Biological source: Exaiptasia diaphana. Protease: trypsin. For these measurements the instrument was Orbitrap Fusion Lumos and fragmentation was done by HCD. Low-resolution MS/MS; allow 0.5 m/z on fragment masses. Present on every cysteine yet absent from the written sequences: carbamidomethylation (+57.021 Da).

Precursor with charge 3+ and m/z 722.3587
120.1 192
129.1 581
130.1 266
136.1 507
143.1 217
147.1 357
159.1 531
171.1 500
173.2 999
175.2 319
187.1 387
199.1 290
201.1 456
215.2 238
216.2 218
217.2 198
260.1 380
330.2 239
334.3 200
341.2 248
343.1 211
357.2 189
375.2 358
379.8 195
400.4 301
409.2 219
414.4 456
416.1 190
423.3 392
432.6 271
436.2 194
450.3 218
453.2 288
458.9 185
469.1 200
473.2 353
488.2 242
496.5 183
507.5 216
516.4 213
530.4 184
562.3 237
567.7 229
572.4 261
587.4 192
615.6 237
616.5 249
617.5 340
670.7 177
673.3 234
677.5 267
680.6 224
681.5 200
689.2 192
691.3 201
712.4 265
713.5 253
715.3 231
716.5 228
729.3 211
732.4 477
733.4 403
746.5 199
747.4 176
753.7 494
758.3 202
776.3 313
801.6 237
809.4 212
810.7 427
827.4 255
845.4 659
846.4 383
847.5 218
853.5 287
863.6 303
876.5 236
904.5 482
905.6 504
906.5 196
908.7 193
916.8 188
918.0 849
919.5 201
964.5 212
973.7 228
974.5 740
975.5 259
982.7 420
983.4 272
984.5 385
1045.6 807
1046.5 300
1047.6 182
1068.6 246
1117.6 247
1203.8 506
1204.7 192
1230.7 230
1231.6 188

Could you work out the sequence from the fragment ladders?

The precursor's neutral mass is 2164.054 Da, given m/z 722.3587 and charge 3+.

y ions read from the C-terminal end; the starting point is water plus a proton (19.018):
y1 147.1: +128.1 = K/Q
y2 260.1: +113.0 = L/I
y3 375.2: +115.1 = D
y4 488.2: +113.0 = L/I
y5 617.5: +129.3 = E
y6 732.4: +114.9 = D
y7 845.4: +113.0 = L/I
y8 974.5: +129.1 = E
y9 1045.6: +71.1 = A
y11 1203.8: +158.2 = possibly A + S, or G + T
Gap between the last y ion and the whole peptide (MH+): 961.3 = an unassigned stretch

Reading from the N-terminal end, the b series starts at a proton (1.007):
b(n) 530.4: +529.4 = an unassigned stretch
b(n) 677.5: +147.1 = tentatively F, or M(+15.99)
b(n) 776.3: +98.8 = V
b(n) 863.6: +87.3 = S

b 863.6 plus y 1203.8 differs from the neutral mass plus two protons by 98.7 = V

Partial sequence: <529.4><147.1>VSV<158.2>AELDELDL(K/Q). Mass does not tell L from I, so L stands for either.

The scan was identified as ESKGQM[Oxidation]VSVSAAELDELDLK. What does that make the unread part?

ESKGQ weighs 529.250, for the gap of 529.4.
M[Oxidation] weighs 147.035, for the gap of 147.1.
SA weighs 158.069, for the gap of 158.2.
Its calculated mass is 2164.057 Da, and the precursor gives 2164.054.

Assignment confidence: confident
Annotated peaks: 129.1 is y1-H2O | 147.1 is y1 | 173.2 is b3++ | 199.1 is b2-H2O | 260.1 is y2 | 357.2 is y3-H2O | 375.2 is y3 | 488.2 is y4 | 516.4 is b10-H2O++ | 530.4 is b5 | 587.4 is b12-H2O++ | 617.5 is y5 | 677.5 is b6 | 732.4 is y6 | 776.3 is b7 | 845.4 is y7 | 846.4 is y7 M+1 | 863.6 is b8 | 974.5 is y8 | 975.5 is y8 M+1 | 1045.6 is y9 | 1046.5 is y9 M+1 | 1203.8 is y11 | 1204.7 is y11 M+1